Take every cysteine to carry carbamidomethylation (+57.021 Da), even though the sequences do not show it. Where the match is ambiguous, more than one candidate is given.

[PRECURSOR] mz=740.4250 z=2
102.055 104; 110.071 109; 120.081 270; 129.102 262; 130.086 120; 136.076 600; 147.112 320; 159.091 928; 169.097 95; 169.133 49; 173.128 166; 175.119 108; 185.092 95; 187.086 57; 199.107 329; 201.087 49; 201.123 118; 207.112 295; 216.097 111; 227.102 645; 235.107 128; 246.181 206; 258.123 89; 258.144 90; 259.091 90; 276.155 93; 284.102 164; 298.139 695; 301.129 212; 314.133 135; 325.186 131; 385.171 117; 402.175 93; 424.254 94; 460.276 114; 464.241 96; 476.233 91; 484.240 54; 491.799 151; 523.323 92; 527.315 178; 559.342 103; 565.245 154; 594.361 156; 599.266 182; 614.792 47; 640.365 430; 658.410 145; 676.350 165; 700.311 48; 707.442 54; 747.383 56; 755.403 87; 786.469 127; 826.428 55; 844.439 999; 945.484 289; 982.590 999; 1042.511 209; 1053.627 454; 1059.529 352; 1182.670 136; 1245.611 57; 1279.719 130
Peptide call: ISPEAPVQVVAIEK (0.99)
Modifications: none | Molecular formula: C67H114N16O21 | Monoisotopic mass: 1478.8344 Da | Error: +0.7 ppm | Explained intensity: 42% | Bonds covered: 10 of 13 | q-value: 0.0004 | Measured neutral mass: 1478.835 Da | Order not fixed by the main ion series: I1-S2, P6-V7, A11-I12
Interpreted peaks:
102.055,immonium E
129.102,y1-18
130.086,y1-17
147.112,y1
173.128,a2
201.123,b2
258.144,y2-18
276.155,y2
298.139,int. PEA
314.133,int. SPE
325.186,int. PVQ
385.171,int. SPEA
424.254,int. PVQV
460.276,y4
491.799,y9^2
523.323,int. PVQVV
527.315,y10^2
559.342,y5
594.361,int. PVQVVA
640.365,y12^2
658.410,y6
786.469,y7
982.590,y9
1053.627,y10
1182.670,y11
1279.719,y12

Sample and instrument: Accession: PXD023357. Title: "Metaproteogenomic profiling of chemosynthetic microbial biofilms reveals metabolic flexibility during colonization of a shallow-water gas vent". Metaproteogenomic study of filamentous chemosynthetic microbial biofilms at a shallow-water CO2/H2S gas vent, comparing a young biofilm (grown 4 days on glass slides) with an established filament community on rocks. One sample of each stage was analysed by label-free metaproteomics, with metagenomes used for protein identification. Sample details: organism: microbial mat metagenome (Epsilon- and Gammaproteobacteria); material: filamentous microbial biofilm; setting: shallow-water marine gas vent, about 3 m depth; extract: total protein, Laemmli buffer and urea, in-gel trypsin digest; method: label-free nanoLC-MS/MS, C18, Q Exactive HF, data-dependent acquisition. The digesting enzyme was trypsin.